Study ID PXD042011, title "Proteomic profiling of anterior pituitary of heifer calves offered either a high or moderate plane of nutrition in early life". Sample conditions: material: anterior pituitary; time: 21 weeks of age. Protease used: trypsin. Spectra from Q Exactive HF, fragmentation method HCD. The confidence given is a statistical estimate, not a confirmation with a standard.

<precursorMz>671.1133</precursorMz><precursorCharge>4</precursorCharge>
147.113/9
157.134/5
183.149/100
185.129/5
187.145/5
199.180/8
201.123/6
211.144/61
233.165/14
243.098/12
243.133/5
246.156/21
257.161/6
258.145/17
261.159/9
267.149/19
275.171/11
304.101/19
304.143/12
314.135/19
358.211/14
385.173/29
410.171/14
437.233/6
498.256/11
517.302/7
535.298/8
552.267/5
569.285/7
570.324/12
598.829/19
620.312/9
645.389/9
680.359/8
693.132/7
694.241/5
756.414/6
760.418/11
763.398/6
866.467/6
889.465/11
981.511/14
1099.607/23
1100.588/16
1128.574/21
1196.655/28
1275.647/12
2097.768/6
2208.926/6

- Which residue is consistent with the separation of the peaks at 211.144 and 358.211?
  Gap: 147.067 | Match: phenylalanine (F) | Residue mass: 147.068

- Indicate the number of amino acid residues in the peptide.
  It has 23 residues.

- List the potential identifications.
  #1 PLFFDLALNHVAFPPLEDKLEQK | 99%

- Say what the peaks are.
  m/z 147.113: y1
m/z 157.134: internal LA-CO
m/z 183.149: a2
m/z 185.129: internal LA
m/z 211.144: b2
m/z 233.165: internal LF-CO
m/z 243.133: internal LE
m/z 257.161: y2-H2O
m/z 258.145: y2-NH3
m/z 261.159: internal LF
m/z 275.171: y2
m/z 358.211: b3
m/z 410.171: internal FFD
m/z 517.302: y4
m/z 552.267: internal PPLED
m/z 598.829: y10^2
m/z 620.312: b5
m/z 645.389: y5
m/z 680.359: internal PPLEDK
m/z 760.418: y6
m/z 889.465: y7
m/z 1099.607: y9
m/z 1196.655: y10

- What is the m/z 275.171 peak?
  m/z: 275.171 | Ion: y2 | Description: the last 2 residues (QK), charge 1+

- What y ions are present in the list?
  y1, y2, y4, y5, y6, y7, y9 and y10.